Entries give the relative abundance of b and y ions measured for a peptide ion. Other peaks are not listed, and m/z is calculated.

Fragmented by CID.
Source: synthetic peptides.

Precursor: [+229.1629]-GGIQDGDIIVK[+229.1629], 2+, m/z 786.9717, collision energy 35
mz=287.192, abundance=3, ann=b1;
mz=344.213, abundance=8, ann=b2;
mz=376.276, abundance=34, ann=y1;
mz=457.297, abundance=13, ann=b3;
mz=475.344, abundance=28, ann=y2;
mz=585.356, abundance=14, ann=b4;
mz=588.428, abundance=19, ann=y3;
mz=700.383, abundance=100, ann=b5;
mz=701.512, abundance=86, ann=y4;
mz=757.404, abundance=4, ann=b6;
mz=816.539, abundance=3, ann=y5;
mz=872.431, abundance=79, ann=b7;
mz=873.561, abundance=96, ann=y6;
mz=985.515, abundance=22, ann=b8;
mz=988.588, abundance=13, ann=y7;
mz=1098.599, abundance=28, ann=b9;
mz=1116.646, abundance=7, ann=y8;
mz=1197.668, abundance=20, ann=b10;
mz=1229.730, abundance=2, ann=y9;
mz=1286.752, abundance=3, ann=y10

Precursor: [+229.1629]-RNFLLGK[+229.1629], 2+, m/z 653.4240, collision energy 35
mz=376.276, abundance=54, ann=y1;
mz=386.271, abundance=52, ann=b1;
mz=403.771, abundance=10, ann=y5++;
mz=433.297, abundance=76, ann=y2;
mz=437.279, abundance=2, ann=b5++;
mz=465.790, abundance=5, ann=b6++;
mz=500.314, abundance=18, ann=b2;
mz=546.381, abundance=47, ann=y3;
mz=647.383, abundance=5, ann=b3;
mz=659.465, abundance=22, ann=y4;
mz=760.467, abundance=19, ann=b4;
mz=806.534, abundance=43, ann=y5;
mz=873.551, abundance=35, ann=b5;
mz=920.577, abundance=100, ann=y6;
mz=930.572, abundance=34, ann=b6

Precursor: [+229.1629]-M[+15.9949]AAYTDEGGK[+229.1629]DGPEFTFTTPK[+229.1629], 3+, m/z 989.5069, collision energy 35
mz=376.276, abundance=10, ann=y1;
mz=377.206, abundance=3, ann=b1;
mz=448.243, abundance=3, ann=b2;
mz=473.328, abundance=51, ann=y2;
mz=519.280, abundance=3, ann=b3;
mz=574.376, abundance=8, ann=y3;
mz=648.855, abundance=2, ann=y9++;
mz=675.424, abundance=15, ann=y4;
mz=682.343, abundance=7, ann=b4;
mz=734.880, abundance=3, ann=y11++;
mz=749.884, abundance=3, ann=b10++;
mz=783.391, abundance=1, ann=b5;
mz=807.398, abundance=100, ann=b11++;
mz=822.492, abundance=12, ann=y5;
mz=835.908, abundance=6, ann=b12++;
mz=898.418, abundance=23, ann=b6;
mz=913.509, abundance=7, ann=y12++;
mz=923.540, abundance=15, ann=y6;
mz=942.019, abundance=7, ann=y13++;
mz=948.956, abundance=18, ann=b14++;
mz=970.530, abundance=28, ann=y14++;
mz=1022.490, abundance=8, ann=b15++;
mz=1027.460, abundance=8, ann=b7;
mz=1035.051, abundance=62, ann=y15++;
mz=1070.608, abundance=16, ann=y7;
mz=1073.014, abundance=7, ann=b16++;
mz=1092.565, abundance=9, ann=y16++;
mz=1143.089, abundance=14, ann=y17++;
mz=1146.548, abundance=5, ann=b17++;
mz=1197.072, abundance=12, ann=b18++;
mz=1199.651, abundance=3, ann=y8;
mz=1224.620, abundance=9, ann=y18++;
mz=1247.596, abundance=22, ann=b19++;
mz=1260.139, abundance=10, ann=y19++;
mz=1295.657, abundance=16, ann=y20++;
mz=1296.704, abundance=11, ann=y9;
mz=1353.725, abundance=80, ann=y10;
mz=1468.752, abundance=3, ann=y11;
mz=1498.761, abundance=1, ann=b10;
mz=1613.788, abundance=3, ann=b11

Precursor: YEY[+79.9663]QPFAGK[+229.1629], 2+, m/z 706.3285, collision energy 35
mz=293.113, abundance=4, ann=b2;
mz=374.731, abundance=2, ann=y5++;
mz=376.276, abundance=17, ann=y1;
mz=433.297, abundance=41, ann=y2;
mz=438.761, abundance=2, ann=y6++;
mz=504.334, abundance=26, ann=y3;
mz=536.143, abundance=14, ann=b3;
mz=560.276, abundance=5, ann=y7++;
mz=624.797, abundance=3, ann=y8++;
mz=651.403, abundance=6, ann=y4;
mz=664.201, abundance=69, ann=b4;
mz=748.456, abundance=100, ann=y5;
mz=761.254, abundance=2, ann=b5;
mz=876.514, abundance=8, ann=y6;
mz=908.323, abundance=8, ann=b6;
mz=979.360, abundance=17, ann=b7;
mz=1036.381, abundance=5, ann=b8;
mz=1119.544, abundance=6, ann=y7

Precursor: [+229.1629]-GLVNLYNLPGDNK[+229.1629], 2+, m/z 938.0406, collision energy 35
mz=287.192, abundance=4, ann=b1;
mz=376.276, abundance=5, ann=y1;
mz=400.276, abundance=12, ann=b2;
mz=490.319, abundance=55, ann=y2;
mz=499.344, abundance=14, ann=b3;
mz=605.346, abundance=4, ann=y3;
mz=613.387, abundance=26, ann=b4;
mz=662.367, abundance=3, ann=y4;
mz=726.471, abundance=26, ann=b5;
mz=759.420, abundance=100, ann=y5;
mz=872.504, abundance=18, ann=y6;
mz=889.534, abundance=26, ann=b6;
mz=986.547, abundance=21, ann=y7;
mz=1003.577, abundance=38, ann=b7;
mz=1116.661, abundance=71, ann=b8;
mz=1149.610, abundance=27, ann=y8;
mz=1213.714, abundance=1, ann=b9;
mz=1262.694, abundance=9, ann=y9;
mz=1270.736, abundance=2, ann=b10;
mz=1376.737, abundance=17, ann=y10;
mz=1385.763, abundance=42, ann=b11;
mz=1475.806, abundance=6, ann=y11;
mz=1499.806, abundance=4, ann=b12;
mz=1588.890, abundance=1, ann=y12